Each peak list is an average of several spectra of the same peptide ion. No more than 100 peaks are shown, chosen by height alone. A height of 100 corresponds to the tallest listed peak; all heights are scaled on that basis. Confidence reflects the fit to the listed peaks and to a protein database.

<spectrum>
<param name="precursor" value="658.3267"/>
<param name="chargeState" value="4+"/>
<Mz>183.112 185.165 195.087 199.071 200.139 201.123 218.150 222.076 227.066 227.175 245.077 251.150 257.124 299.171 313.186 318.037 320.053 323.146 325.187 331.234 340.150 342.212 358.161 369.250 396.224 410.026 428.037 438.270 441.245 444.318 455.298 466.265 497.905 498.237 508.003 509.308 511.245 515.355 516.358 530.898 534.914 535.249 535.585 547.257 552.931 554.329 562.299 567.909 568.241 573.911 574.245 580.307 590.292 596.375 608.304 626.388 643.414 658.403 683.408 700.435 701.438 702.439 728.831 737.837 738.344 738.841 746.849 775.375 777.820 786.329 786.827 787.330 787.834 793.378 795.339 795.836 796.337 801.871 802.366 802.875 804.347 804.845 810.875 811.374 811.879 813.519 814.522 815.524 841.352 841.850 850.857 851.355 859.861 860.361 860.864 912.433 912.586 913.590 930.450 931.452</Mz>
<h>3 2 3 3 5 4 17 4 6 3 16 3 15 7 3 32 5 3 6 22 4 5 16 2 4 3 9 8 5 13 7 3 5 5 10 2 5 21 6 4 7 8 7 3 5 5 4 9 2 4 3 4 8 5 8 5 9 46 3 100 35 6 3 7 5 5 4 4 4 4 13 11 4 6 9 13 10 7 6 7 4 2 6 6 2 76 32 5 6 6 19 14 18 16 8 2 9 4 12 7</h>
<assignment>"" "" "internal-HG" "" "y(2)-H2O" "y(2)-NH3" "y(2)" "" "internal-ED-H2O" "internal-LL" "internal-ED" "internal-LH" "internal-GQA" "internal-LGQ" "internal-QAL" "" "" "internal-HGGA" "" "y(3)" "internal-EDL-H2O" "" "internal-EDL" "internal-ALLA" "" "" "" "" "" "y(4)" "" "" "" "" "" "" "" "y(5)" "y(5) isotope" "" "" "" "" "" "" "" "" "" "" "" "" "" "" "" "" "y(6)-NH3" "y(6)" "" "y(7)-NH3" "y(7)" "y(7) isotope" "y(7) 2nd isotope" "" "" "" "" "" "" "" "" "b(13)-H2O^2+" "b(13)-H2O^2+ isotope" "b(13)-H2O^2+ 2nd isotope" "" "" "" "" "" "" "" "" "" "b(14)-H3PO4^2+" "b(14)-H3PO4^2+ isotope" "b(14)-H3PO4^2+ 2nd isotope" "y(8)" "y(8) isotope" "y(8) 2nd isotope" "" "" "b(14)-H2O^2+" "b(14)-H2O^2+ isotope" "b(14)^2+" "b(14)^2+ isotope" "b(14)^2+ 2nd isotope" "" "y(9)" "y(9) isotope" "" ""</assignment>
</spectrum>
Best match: REDLLHGGAH(ph)KT(ph)N(deam)QVLGQALLAK
Match confidence: very likely
Modifications: phosphorylation on H10, phosphorylation on T12 and deamidation on N13 | Molecular formula: C107H182N34O39P2 | Monoisotopic mass: 2629.2779 Da | Explained intensity: 59% | Bond coverage: 8 of 22 | From protein: Tryptophan synthase beta chain (trpB, P0A879) | Taxon: Escherichia coli | Residues the ladder does not order: R1-Q14, A22-K23

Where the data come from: The biological source of the sample is Escherichia coli. Fragmented using HCD.